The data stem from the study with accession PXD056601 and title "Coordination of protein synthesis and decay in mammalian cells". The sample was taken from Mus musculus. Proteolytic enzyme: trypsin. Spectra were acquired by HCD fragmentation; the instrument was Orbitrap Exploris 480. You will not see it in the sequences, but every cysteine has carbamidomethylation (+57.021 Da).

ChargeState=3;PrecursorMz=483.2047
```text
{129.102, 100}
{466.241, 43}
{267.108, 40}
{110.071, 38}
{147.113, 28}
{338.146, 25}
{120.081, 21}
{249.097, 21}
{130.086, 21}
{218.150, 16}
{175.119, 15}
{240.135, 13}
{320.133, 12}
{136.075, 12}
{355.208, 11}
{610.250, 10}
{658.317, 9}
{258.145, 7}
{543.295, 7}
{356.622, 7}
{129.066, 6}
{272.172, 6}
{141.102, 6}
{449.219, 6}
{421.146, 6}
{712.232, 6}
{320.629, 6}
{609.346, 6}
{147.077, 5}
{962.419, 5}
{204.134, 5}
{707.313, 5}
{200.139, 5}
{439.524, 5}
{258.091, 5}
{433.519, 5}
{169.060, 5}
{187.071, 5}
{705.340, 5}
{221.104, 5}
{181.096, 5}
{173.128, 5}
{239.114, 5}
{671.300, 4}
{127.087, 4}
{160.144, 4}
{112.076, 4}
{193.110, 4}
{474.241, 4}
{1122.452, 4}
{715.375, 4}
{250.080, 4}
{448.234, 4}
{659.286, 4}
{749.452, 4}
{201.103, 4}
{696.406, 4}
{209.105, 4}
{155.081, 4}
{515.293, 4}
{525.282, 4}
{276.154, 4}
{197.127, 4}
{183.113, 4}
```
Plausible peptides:
1. MPPCYQHEEEK | 99%
Mods: only the fixed ones
Elemental formula: C61H90N16O21S2
Monoisotopic mass: 1446.5908 Da
Precursor error: +1.0 ppm
Matched intensity: 37%
Cleavages seen: 7 of 10
Protein: Dolichyl-phosphate beta-glucosyltransferase (Alg5, Q9DB25)
Location: 34-44
Precursor neutral mass: 1446.592 Da
Assigned peaks: y(1)-H2O (129.102); immonium H (110.071); y(1) (147.113); y(1)-NH3 (130.086); immonium Y (136.075); y(9)²⁺ (610.250); y(2)-H2O (258.145); y(7) (962.419); y(10)³⁺ (439.524); y(5) (671.300); y(8) (1122.452); a(2) (201.103); y(2) (276.154)